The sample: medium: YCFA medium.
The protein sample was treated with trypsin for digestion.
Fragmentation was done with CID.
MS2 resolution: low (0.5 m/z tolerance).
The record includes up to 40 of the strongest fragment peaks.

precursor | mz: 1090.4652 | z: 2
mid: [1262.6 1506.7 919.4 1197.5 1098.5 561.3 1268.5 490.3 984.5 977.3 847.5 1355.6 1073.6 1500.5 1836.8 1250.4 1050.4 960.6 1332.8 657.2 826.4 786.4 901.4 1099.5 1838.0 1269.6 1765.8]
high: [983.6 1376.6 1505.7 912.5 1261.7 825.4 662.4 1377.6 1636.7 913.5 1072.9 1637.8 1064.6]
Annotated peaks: 490.3 is y4; 561.3 is y5; 662.4 is y6; 825.4 is y7; 912.5 is y8; 983.6 is y9; 1098.5 is y10; 1261.7 is y11; 1376.6 is y12; 1505.7 is y13; 1636.7 is y14; 1765.8 is y15; 1836.8 is y16; 919.4 is b8; 1197.5 is b10; 1268.5 is b11; 1355.6 is b12; 657.2 is b6-18; 786.4 is b7-18; 901.4 is b8-18; 1064.6 is b9-18; 1250.4 is b11-18; 826.4 is y7 isotope; 913.5 is y8 isotope; 984.5 is y9 isotope; 1099.5 is y10 isotope; 1262.6 is y11 isotope; 1269.6 is b11 isotope; 1377.6 is y12 isotope; 1506.7 is y13 isotope; 1637.8 is y14 isotope; 1838.0 is y16 isotope
Call: TIEAEMEDYDASYTADIDK, 99%
Backbone bonds with an ion: 13 of 18; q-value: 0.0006; Organism: Butyrivibrio fibrisolvens; Stretches of unproven order: T1-E3, D16-K19